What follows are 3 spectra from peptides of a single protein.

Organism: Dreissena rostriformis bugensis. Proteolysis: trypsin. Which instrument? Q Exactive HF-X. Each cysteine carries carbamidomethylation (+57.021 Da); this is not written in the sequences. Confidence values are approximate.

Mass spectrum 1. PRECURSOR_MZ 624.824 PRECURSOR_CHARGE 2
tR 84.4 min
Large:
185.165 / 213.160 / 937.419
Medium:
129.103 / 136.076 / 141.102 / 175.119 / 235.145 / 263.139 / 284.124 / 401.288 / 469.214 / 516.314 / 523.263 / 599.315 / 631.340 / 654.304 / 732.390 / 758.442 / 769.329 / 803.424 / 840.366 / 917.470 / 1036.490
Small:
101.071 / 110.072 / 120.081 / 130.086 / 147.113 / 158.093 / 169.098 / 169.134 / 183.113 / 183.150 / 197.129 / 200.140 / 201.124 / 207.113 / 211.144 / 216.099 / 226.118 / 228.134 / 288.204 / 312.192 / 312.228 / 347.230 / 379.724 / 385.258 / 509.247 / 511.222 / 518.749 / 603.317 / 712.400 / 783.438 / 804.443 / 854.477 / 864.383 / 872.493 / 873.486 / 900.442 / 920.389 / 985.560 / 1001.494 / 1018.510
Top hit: LVVPADMGYGAR
ID confidence: confident
Peak labels:
- 136.076: imm(Y)
- 141.102: int PA-CO
- 158.093: y1-NH3+
- 169.098: int PA
- 169.134: int VP-CO
- 175.119: y1+
- 185.165: a2+
- 197.129: int VP
- 213.160: b2+
- 284.124: int PAD
- 312.228: b3+
- 469.214: y9++
- 518.749: y10++
- 523.263: y5+
- 654.304: y6+
- 769.329: y7+
- 840.366: y8+
- 920.389: y9-NH3+
- 937.419: y9+
- 1036.490: y10+

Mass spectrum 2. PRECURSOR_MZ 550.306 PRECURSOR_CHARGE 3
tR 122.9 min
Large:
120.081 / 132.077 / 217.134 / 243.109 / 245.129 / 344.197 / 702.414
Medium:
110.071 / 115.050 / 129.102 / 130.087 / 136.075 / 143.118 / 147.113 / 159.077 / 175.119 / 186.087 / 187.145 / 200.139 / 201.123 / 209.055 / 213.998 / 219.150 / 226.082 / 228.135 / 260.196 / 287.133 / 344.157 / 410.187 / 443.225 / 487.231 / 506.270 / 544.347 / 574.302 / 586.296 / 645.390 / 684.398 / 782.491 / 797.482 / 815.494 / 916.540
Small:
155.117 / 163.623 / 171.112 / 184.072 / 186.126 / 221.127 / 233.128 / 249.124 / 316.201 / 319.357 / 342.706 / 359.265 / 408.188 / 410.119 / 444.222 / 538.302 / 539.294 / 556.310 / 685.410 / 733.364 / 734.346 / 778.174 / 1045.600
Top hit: NQPFVFTLGTGQVIK
ID confidence: confident
Peak labels:
- 120.081: imm(F)
- 129.102: y1-H2O+
- 130.087: y1-NH3+
- 143.118: int LG-CO
- 147.113: y1+
- 159.077: int GT
- 171.112: int LG
- 186.087: int GQ
- 200.139: int QV-CO
- 217.134: int PF-CO
- 221.127: int FT-CO
- 226.082: b2-NH3+
- 228.135: int QV
- 243.109: b2+
- 245.129: int PF
- 249.124: int FT
- 260.196: y2+
- 287.133: int TGQ
- 342.706: y7-H2O++
- 344.157: int GTGQ
- 344.197: int PFV
- 359.265: y3+
- 487.231: b4+
- 544.347: y5+
- 586.296: b5+
- 645.390: y6+
- 684.398: y7-H2O+
- 702.414: y7+
- 733.364: b6+
- 797.482: y8-H2O+
- 815.494: y8+
- 916.540: y9+
- 1045.600: y10-H2O+

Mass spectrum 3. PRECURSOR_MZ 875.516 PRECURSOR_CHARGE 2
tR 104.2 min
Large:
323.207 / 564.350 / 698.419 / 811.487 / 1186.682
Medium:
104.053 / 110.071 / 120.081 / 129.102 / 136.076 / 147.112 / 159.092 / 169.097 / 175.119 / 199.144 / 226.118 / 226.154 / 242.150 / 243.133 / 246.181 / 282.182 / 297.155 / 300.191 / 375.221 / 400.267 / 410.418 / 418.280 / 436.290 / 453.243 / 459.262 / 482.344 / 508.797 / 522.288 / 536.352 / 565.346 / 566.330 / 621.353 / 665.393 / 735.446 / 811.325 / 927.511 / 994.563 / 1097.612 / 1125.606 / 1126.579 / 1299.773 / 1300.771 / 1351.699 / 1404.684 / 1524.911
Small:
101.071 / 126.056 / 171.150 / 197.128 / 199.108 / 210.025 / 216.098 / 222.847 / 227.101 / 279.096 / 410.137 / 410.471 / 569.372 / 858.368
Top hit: GAPPKIPANAVLVFEVK
ID confidence: confident
Peak labels:
- 101.071: a2+
- 120.081: imm(F)
- 129.102: y1-H2O+
- 147.112: y1+
- 226.118: b3+
- 246.181: y2+
- 282.182: int IPA
- 323.207: int PPK
- 375.221: y3+
- 436.290: int PPKI
- 453.243: int PANAV
- 459.262: b10++
- 508.797: b11++
- 522.288: y4+
- 536.352: a6+
- 564.350: b6+
- 566.330: int PANAVL
- 811.487: y15++
- 1186.682: y11+
- 1299.773: y12+
- 1300.771: y12+ M+1
- 1524.911: y14+

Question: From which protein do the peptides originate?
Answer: peptidylprolyl isomerase (DPMN_095461, A0A9D4L7M0, Dreissena polymorpha).

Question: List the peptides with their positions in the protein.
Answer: NQPFVFTLGTGQVIK (72-86), LVVPADMGYGAR (103-114), GAPPKIPANAVLVFEVK (115-131).

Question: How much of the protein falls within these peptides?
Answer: 31%, that is 44 of 141 residues.